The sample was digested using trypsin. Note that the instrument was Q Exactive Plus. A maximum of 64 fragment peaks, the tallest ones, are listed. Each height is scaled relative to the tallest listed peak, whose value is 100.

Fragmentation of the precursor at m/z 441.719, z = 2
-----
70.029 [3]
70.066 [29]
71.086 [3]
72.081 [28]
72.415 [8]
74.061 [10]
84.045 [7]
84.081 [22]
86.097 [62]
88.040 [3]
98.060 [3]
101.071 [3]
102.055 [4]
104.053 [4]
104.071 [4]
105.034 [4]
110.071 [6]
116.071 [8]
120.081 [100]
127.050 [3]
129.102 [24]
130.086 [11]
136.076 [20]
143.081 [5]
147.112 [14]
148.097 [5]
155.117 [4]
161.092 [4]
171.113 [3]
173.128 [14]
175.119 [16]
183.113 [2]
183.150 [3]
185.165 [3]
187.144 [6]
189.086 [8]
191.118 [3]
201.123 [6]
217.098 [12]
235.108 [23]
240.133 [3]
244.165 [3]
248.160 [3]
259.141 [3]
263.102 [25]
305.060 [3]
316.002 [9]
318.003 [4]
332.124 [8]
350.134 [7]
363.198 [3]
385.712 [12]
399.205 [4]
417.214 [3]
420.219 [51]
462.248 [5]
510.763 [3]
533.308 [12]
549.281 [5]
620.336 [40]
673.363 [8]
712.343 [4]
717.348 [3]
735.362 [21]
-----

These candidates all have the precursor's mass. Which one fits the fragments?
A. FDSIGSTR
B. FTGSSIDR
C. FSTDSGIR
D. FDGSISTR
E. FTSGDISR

A
In terms of matched b and y ions, the counts are 8 for A, 2 for B, 3 for C, 5 for D and 2 for E.

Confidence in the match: secure
Peaks accounted for: 74.061 [imm. T], 86.097 [imm. L/I], 88.040 [imm. D], 120.081 [imm. F], 161.092 [ST-CO internal], 171.113 [IG internal], 173.128 [SI-CO internal], 175.119 [y1], 183.113 [SI-H2O internal], 189.086 [ST internal], 201.123 [SI internal], 235.108 [a2], 259.141 [y2-NH3], 263.102 [b2], 332.124 [b3-H2O], 350.134 [b3], 363.198 [y3], 420.219 [y4], 533.308 [y5], 620.336 [y6], 717.348 [y7-H2O], 735.362 [y7]